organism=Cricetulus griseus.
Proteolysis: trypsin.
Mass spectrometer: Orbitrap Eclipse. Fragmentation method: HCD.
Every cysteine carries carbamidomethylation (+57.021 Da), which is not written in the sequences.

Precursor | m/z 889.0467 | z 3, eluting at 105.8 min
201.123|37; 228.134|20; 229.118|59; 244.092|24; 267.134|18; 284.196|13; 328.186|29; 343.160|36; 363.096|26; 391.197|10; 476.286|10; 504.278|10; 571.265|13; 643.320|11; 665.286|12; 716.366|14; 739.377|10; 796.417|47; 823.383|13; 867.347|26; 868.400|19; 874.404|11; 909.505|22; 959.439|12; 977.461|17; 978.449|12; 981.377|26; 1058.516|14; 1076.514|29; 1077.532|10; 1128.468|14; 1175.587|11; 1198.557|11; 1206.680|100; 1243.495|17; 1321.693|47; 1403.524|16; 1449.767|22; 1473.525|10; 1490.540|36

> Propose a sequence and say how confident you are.
1. GILGYTEDQVVSCDFNSDSHSSTF (prob. 0.99)

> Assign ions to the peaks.
* 267.134 = y2
* 665.286 = y6
* 867.347 = y8
* 981.377 = y9
* 1128.468 = y10
* 1243.495 = y11
* 1403.524 = y12
* 1490.540 = y13
* 284.196 = b3
* 504.278 = b5
* 977.461 = b9
* 1076.514 = b10
* 1175.587 = b11
* 1473.525 = y13-NH3
* 716.366 = b7-H2O
* 959.439 = b9-H2O
* 1058.516 = b10-H2O
* 476.286 = a5
* 343.160 = int. DQV
* 363.096 = int. SCD

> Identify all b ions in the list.
b3, b5, b9, b10 and b11.

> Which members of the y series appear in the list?
y2, y6, y8, y9, y10, y11, y12 and y13.

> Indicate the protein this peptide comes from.
Glyceraldehyde-3-phosphate dehydrogenase (GAPDH, P17244), residues 270 to 293 (shared; other genes: 18).